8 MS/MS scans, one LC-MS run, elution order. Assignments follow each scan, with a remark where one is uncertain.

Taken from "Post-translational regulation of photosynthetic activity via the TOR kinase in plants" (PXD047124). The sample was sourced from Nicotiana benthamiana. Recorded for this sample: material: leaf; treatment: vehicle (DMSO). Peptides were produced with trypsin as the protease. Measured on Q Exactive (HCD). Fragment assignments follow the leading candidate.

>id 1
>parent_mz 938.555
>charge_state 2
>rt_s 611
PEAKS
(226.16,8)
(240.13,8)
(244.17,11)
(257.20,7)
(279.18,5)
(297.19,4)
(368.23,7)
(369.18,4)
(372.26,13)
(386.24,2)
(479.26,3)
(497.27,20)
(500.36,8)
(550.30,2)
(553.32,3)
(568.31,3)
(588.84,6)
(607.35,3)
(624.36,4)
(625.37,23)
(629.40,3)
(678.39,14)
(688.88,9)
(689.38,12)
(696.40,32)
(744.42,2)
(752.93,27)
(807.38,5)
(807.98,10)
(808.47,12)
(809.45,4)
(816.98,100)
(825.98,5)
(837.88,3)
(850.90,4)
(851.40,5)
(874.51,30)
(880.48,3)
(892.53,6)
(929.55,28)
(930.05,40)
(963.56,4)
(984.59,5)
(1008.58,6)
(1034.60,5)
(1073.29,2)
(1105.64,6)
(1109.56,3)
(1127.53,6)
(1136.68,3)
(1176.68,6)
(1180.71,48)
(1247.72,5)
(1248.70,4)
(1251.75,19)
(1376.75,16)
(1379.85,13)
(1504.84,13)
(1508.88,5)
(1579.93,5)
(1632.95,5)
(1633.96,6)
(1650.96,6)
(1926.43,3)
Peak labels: nothing assigned
Suggested sequence: unidentified

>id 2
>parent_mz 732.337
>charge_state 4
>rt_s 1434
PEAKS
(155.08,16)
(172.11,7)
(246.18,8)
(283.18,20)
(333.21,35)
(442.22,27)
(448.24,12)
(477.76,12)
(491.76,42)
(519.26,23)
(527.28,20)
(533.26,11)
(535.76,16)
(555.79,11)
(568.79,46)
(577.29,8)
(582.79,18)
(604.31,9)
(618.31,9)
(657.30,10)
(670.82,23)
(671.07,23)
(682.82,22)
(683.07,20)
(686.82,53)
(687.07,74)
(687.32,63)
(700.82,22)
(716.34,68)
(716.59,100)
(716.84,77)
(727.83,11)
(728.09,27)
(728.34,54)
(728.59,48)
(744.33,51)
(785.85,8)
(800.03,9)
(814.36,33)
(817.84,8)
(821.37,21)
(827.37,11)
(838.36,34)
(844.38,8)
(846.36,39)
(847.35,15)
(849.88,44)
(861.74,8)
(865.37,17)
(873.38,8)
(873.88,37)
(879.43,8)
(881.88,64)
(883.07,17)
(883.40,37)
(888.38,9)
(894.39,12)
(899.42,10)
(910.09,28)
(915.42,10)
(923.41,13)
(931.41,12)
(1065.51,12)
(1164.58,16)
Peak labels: nothing assigned
Suggested sequence: unknown

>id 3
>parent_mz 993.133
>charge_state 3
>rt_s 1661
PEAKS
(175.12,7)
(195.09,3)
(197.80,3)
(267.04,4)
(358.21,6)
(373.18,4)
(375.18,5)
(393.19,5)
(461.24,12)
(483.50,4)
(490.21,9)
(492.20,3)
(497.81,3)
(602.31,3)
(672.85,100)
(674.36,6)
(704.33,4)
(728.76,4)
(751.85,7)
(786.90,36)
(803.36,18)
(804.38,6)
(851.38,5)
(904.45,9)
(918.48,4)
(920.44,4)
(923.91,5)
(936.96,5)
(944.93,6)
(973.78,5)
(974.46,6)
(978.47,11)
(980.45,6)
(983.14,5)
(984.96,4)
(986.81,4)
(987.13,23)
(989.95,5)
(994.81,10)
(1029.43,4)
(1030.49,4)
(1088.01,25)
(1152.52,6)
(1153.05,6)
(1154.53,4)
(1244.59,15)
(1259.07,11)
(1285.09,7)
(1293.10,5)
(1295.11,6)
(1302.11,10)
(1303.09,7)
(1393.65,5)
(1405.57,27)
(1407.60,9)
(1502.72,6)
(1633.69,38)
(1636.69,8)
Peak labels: y1 +R (175.12) | y4 +AQS (461.24) | y6 +NE (704.33) | y8 +TV (904.45) | y12++ (672.85) | y14++ +LD (786.90) | y17++ +GQD (936.96) | y21++ (1152.52) | y23++ +AI (1244.59) | y24++ +D (1302.11) | y25+++ +R (920.44) | b3 +SMR (375.18) | b4 +D (490.21) | b7 +AIE (803.36) | b13 (1405.57) | b15 +LD (1633.69) | b17++ +GR (923.91) | b20++ +NIT (1088.01) | b23++ +VNE (1259.07) | y3-NH3 (373.18) | y7-H2O++ (393.19) | y18-H2O++ (984.96) | y24-H2O++ (1293.10) | precursor-H2O+++ (987.13)
Suggested sequence: SMRDAIEGMNGQDLDGRNITVNEAQSR (85%); else AM[Oxidation]RDAIEGMNGQDLDGRNITVNEAQSR (5%)
More than one sequence is compatible with the scan.

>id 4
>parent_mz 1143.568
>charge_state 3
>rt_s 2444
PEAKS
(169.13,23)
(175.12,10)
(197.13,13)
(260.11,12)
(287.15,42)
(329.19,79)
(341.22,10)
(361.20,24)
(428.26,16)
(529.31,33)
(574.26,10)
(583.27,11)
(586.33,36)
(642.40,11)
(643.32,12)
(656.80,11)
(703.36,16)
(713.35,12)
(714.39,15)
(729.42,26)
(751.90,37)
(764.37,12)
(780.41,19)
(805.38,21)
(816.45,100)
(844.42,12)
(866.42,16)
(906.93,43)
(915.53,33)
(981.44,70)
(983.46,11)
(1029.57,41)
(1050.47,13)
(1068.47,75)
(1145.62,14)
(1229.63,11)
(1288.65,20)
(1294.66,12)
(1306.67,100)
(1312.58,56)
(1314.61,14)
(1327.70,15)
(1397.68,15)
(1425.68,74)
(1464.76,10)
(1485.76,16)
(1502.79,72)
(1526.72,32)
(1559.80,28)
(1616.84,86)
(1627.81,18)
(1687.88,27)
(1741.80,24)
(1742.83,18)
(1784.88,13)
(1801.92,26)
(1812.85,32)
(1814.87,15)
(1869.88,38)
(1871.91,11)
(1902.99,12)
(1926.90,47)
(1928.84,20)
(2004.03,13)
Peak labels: y1 +R (175.12) | y3 +GP (329.19) | y4 +V (428.26) | y5 +T (529.31) | y6 +L (642.40) | y7 +S (729.42) | y8 +S (816.45) | y9 +V (915.53) | y10 +N (1029.57) | y12 +YN (1306.67) | y14 +PV (1502.79) | y14++ (751.90) | y15 +G (1559.80) | y15++ (780.41) | y16 +G (1616.84) | y17 +A (1687.88) | y18 +N (1801.92) | y19 +T (1902.99) | y20 +T (2004.03) | b2 +[Carbamidomethyl]-FR (361.20) | b6 (703.36) | b7 +Y (866.42) | b8 +D (981.44) | b9 +S (1068.47) | b10++ +P (583.27) | b11 +F (1312.58) | b11++ (656.80) | b12 +L (1425.68) | b12++ (713.35) | b13 +T (1526.72) | b15 +TN (1741.80) | b16 +A (1812.85) | b16++ (906.93) | b17 +G (1869.88) | b18 +G (1926.90) | y12-H2O (1288.65) | y14-NH3 (1485.76) | y18-NH3 (1784.88) | b9-H2O (1050.47) | b10-H2O++ (574.26) | b14-H2O++ (805.38) | a12 (1397.68) | int(PV-CO) (169.13) | int(PV) (197.13)
Suggested sequence: [Carbamidomethyl]-FRPSSAYDSPFLTTNAGGPVYNNVSSLTVGPR (55%); else something else (45%)

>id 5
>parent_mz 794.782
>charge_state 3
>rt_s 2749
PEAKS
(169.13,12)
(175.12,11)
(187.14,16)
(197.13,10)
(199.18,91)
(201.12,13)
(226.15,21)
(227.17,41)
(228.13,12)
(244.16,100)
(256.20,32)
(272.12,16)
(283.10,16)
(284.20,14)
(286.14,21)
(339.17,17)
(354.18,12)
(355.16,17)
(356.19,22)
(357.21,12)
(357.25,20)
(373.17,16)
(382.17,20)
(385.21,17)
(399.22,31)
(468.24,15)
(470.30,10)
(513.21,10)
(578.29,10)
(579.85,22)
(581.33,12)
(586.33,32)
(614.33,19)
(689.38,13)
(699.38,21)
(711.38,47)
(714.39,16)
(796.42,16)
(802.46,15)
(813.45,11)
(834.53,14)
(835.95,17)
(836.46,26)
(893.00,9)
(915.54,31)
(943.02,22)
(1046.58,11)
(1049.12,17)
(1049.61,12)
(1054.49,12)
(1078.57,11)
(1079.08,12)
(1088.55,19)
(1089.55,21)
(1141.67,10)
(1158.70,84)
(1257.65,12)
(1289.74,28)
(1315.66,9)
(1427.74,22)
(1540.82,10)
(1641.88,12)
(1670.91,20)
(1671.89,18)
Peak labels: y2 +PK (244.16) | y3 +L (357.25) | y10 (1158.70) | y10++ (579.85) | y11 +M (1289.74) | y16 (1670.91) | y16++ (835.95) | y18++ +TI (943.02) | b2 +LL (227.17) | b3 +G (284.20) | b4 +D (399.22) | y2-H2O (226.15) | y10-NH3 (1141.67) | b6-H2O (581.33) | a2 (199.18) | a3 (256.20) | int(VT) (201.12) | int(NI) (228.13) | int(GDV) (272.12) | int(AN[Ammonia-loss]GG) (283.10) | int(LGD) (286.14) | int(IAN[Ammonia-loss]G) (339.17) | int(GDVT) (373.17) | int(LGDV) (385.21) | int(PNIHNL) (689.38) | y16++ isotope (836.46)
Suggested sequence: LLGDVTIAN[Ammonia-loss]GGVMPNIHNLLLPK (35%); else something else (65%)

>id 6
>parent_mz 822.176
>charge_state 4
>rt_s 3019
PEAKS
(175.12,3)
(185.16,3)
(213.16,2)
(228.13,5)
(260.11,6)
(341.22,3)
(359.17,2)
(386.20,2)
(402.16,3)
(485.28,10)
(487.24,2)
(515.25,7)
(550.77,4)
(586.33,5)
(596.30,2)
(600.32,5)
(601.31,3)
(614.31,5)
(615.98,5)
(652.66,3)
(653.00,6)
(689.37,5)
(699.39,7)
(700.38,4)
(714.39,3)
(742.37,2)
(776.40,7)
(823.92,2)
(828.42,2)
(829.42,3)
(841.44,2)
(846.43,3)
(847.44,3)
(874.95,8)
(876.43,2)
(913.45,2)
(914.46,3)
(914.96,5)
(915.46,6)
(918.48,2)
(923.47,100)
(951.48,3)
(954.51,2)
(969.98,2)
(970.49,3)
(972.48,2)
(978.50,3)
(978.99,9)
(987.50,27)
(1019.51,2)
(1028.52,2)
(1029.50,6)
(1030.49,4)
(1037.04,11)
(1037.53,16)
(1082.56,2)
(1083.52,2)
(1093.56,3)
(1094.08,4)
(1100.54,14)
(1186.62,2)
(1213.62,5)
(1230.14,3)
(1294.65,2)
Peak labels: y8 (914.46) | y9 +W (1100.54) | y9++ (550.77) | y10 +I (1213.62) | b19++ (1037.04) | b21++ +IW (1186.62) | y9-NH3 (1083.52) | y15-NH3++ (846.43) | b19-NH3++ (1028.52) | b19++ isotope (1037.53)
Suggested sequence: ELPQNKNIVATH[Oxidation]TDGPEVLIWDIEAQPNK (15%); else ELP[Oxidation]QNKNIVATHTDGPEVLIWDIEAQPNK (10%); else ELPQNKNIVATHTDGP[Oxidation]EVLIWDIEAQPNK (10%); else INTDSNEVIRMLINRNLLFDSLIHEC[Carbamidomethyl]R (5%); else something else (60%)

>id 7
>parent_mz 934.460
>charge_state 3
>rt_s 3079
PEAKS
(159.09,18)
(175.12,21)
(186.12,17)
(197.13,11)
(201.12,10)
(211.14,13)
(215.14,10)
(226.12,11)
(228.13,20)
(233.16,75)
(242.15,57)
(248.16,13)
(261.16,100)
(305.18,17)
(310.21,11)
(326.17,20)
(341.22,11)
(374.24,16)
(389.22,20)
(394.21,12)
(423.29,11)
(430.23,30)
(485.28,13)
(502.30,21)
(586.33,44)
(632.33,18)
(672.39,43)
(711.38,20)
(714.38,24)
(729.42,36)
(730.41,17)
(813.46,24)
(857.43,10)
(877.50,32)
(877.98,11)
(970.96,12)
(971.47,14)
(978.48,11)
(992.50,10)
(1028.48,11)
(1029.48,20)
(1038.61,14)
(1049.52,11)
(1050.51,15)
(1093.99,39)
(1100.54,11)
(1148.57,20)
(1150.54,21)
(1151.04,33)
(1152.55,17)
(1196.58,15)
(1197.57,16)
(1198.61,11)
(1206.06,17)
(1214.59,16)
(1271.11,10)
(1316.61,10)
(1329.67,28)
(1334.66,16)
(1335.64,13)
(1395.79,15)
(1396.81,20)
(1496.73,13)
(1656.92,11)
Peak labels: y2 +TK (248.16) | y6 (672.39) | y7++ +D (394.21) | y9 +DF (1049.52) | y10 +F (1196.58) | y12 +DK[Carbamidomethyl] (1496.73) | y16++ (970.96) | y17++ +D (1028.48) | y18++ +M (1093.99) | y19++ +I (1150.54) | y21++ +IQ (1271.11) | b2 +LF (261.16) | b3 +I (374.24) | b4 +Q (502.30) | y20-NH3++ (1206.06) | y22-H2O++ (1335.64) | b4-NH3 (485.28) | a2 (233.16) | int(DPL) (326.17) | int(FIQ) (389.22) | y19++ isotope (1151.04)
Suggested sequence: LFIQIMDTEDVDK[Carbamidomethyl]FDFDPLDVTK (55%); else LFIQIMDTEDVD[Carbamidomethyl]KFDFDPLDVTK (15%); else something else (30%)
Localization is not certain.

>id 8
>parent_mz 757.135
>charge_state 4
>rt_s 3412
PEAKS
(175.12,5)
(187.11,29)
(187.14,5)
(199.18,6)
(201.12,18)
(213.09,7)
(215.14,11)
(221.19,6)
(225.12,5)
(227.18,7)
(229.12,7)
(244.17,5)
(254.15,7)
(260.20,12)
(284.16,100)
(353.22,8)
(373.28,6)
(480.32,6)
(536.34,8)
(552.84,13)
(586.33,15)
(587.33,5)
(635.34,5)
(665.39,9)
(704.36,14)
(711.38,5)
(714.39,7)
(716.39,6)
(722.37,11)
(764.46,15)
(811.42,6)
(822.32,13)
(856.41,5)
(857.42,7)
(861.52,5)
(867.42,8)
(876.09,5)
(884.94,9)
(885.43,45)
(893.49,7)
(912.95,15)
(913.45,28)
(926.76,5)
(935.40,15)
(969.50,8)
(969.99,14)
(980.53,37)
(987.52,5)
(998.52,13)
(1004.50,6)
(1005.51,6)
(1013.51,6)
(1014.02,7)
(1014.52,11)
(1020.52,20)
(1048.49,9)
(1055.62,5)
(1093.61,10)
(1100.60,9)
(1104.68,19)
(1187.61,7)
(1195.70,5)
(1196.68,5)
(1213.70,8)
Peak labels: y2 +LK (260.20) | y3 +L (373.28) | y3++ (187.14) | y4 +Y (536.34) | y5 +E (665.39) | y6 +V (764.46) | y7 +E (893.49) | y8 +S (980.53) | y9 +L (1093.61) | y17++ (1014.52) | b5 (635.34) | b6 +S (722.37) | b7 +Y (885.43) | b8 +L (998.52) | y17-H2O++ (1005.51) | b6-H2O (704.36) | b7-H2O (867.42)
Suggested sequence: KYETLSYLPDLSQEQLLSEVEYLLK with an aluminium ion in place of three protons (+23.958 Da); the site is not settled (90%)